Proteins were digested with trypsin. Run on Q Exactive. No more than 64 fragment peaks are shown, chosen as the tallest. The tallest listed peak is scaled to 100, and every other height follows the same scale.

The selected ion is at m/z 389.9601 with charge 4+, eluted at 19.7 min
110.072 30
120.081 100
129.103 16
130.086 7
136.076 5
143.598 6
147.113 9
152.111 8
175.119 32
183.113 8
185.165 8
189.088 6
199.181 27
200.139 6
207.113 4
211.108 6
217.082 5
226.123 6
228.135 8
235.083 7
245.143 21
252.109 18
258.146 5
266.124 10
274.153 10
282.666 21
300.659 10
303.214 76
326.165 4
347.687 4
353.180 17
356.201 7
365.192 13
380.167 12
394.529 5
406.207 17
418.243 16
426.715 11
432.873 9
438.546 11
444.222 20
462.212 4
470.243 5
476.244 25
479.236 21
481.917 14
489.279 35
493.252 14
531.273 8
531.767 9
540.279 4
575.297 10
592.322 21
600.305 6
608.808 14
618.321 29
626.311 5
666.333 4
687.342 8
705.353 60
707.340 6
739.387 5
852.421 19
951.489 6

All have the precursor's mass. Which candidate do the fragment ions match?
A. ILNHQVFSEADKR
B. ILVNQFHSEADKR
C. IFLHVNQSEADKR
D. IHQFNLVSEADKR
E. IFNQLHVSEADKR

A = ILNHQVFSEADKR.

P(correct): 99%
Marked peaks:
imm H	110.072
imm F	120.081
y2-NH3++	143.598
y2++	152.111
y1+	175.119
internal SE-CO	189.088
a2+	199.181
internal LN-CO	200.139
internal SE	217.082
internal LN	228.135
y4++	245.143
internal NH	252.109
internal HQ	266.124
y5-H2O++	300.659
y2+	303.214
y6++	353.180
internal LNH	365.192
internal NHQ	380.167
y10+++	406.207
y3+	418.243
y7++	426.715
y11+++	444.222
y8++	476.244
internal NHQV	479.236
y12+++	481.917
y4+	489.279
internal LNHQ	493.252
y9-H2O++	531.273
y9-NH3++	531.767
y9++	540.279
y5-H2O+	600.305
y10++	608.808
y5+	618.321
y6-H2O+	687.342
y6+	705.353
y7+	852.421
y8+	951.489